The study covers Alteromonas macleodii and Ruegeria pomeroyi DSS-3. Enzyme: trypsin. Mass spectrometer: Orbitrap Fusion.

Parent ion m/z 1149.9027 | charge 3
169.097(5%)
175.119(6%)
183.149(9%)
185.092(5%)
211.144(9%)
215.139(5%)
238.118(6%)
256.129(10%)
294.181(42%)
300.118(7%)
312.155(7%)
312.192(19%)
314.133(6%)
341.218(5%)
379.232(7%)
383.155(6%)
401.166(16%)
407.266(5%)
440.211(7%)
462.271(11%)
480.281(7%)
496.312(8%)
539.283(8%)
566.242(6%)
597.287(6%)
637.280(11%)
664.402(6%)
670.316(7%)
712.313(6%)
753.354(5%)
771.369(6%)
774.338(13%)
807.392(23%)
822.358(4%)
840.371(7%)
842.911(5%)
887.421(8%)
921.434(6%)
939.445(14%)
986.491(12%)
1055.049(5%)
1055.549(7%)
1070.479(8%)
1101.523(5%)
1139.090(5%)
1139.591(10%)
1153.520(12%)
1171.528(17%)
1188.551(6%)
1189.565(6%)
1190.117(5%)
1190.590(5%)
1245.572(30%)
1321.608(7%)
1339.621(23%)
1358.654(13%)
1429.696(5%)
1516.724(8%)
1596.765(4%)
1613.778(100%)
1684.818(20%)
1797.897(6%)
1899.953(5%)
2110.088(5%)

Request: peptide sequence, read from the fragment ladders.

The precursor is at m/z 1149.9027, its charge is 3+, and its neutral mass is 3446.686 Da.

Start at 19.018 (water plus a proton) and follow the y series from the C-terminus:
y1 175.119: +156.101 = R
y? 566.242: +391.123 = unidentified residues
y? 637.280: +71.038 = A
y? 774.338: +137.058 = H
y? 887.421: +113.083 = L/I
y? 986.491: +99.070 = V
y? 1101.523: +115.032 = D
y? 1188.551: +87.028 = S
y? 1245.572: +57.021 = G
y? 1358.654: +113.082 = L/I
y? 1429.696: +71.042 = A
y? 1516.724: +87.028 = S
y? 1613.778: +97.054 = P
y? 1684.818: +71.040 = A
y? 1797.897: +113.079 = L/I
Gap between the last y ion and the whole peptide (MH+): 1649.80 = unidentified residues

b-ion series, N-terminus onward, starting at 1.007 (a proton):
b2 185.092: +184.085 = tentatively P + S, order unknown
b3 300.118: +115.026 = D
b4 401.166: +101.048 = T
b6 597.287: +196.121 = tentatively P + V, order unknown
b7 712.313: +115.026 = D
b8 840.371: +128.058 = Q
b9 939.445: +99.074 = V
b10 1070.479: +131.034 = M
b11 1171.528: +101.049 = T
b13 1339.621: +168.093 = tentatively A + P, order unknown

Joining the ladders at b 1339.621 and y 1797.897: 311.18 = unidentified residues

Partial sequence: [gap 184.085]DT[gap 196.121]DQVMT[gap 168.093][gap 311.18]LAPSALGSDVLHA[gap 391.123]R. L is written for L/I.

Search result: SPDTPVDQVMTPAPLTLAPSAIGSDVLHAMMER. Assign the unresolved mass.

184.085: SP, 184.085 by calculation
196.121: PV, 196.121 by calculation
168.093: PA, 168.090 by calculation
311.18: PLT, 311.185 by calculation
391.123: MME, 391.124 by calculation
Peptide mass: 3446.688 Da (calculated).

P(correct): 0.98
Fragment ions: 169.097 [int. PA], 175.119 [y1], 183.149 [int. PL-CO], 185.092 [b2], 211.144 [int. PL], 215.139 [int. LT], 238.118 [int. APS-H2O], 256.129 [int. APS], 294.181 [int. PLT-H2O], 300.118 [b3], 312.155 [int. PVD], 312.192 [int. PLT], 314.133 [int. PDT], 379.232 [int. PAPL], 383.155 [b4-H2O], 401.166 [b4], 440.211 [int. PVDQ], 480.281 [int. PAPLT], 496.312 [int. PLTLA], 539.283 [int. PVDQV], 566.242 [y4], 597.287 [b6], 637.280 [y5], 712.313 [b7], 774.338 [y6], 807.392 [y15²⁺], 822.358 [b8-H2O], 840.371 [b8], 842.911 [y16²⁺], 887.421 [y7], 921.434 [b9-H2O], 939.445 [b9], 986.491 [y8], 1055.049 [y20²⁺], 1055.549 [y20²⁺ 13C], 1070.479 [b10], 1101.523 [y9], 1139.090 [y22²⁺], 1139.591 [y22²⁺ 13C], 1153.520 [b11-H2O], 1171.528 [b11], 1188.551 [y10], 1245.572 [y11], 1321.608 [b13-H2O], 1339.621 [b13], 1358.654 [y12], 1429.696 [y13], 1516.724 [y14], 1613.778 [y15], 1684.818 [y16], 1797.897 [y17]